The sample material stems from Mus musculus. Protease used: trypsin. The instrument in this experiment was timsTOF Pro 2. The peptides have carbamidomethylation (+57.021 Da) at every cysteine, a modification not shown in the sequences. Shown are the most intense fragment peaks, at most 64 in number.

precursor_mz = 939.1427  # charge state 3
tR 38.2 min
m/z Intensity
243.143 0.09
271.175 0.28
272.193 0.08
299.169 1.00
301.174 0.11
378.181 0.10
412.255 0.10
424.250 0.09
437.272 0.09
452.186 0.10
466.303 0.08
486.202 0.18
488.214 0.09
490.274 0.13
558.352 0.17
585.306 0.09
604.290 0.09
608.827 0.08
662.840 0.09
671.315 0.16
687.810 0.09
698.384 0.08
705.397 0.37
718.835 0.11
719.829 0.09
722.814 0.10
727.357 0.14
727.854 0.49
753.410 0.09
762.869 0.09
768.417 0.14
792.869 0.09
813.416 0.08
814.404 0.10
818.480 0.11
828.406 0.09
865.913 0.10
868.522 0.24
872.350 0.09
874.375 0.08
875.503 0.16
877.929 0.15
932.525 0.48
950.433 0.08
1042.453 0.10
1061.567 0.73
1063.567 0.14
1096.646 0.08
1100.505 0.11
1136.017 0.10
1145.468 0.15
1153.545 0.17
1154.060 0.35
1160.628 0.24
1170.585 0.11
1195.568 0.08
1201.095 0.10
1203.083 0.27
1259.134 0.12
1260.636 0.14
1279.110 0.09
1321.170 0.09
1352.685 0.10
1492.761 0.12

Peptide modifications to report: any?
Yes. Modification list: oxidation on M22.

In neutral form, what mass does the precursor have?
The neutral mass is 2814.406 Da, from (m/z − 1.00728) × 3.

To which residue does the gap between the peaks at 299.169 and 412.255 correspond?
Gap of 113.086 observed, consistent with residue mass 113.084 for leucine or isoleucine (L/I).

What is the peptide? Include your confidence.
1. LGQIVADAGHSFQEMAVEGGIM[+15.9949]GIQIK (prob. 99%)

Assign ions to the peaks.
b3 299.17, y10 1061.57, y9 932.53, y6 705.40, a3 271.18, y9-CH4SO 868.52, y11 1160.63, y5 558.35, y8 875.50, b17++ 877.93, b8 768.42, b14++ 727.36, y24++ 1259.13, b14-NH3++ 718.84, y7 818.48, b4 412.26, b13++ 662.84, b16++ 828.41, b15++ 792.87

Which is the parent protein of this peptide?
P2X purinoceptor 4 (P2rx4, Q9JJX6), residues 232 to 258.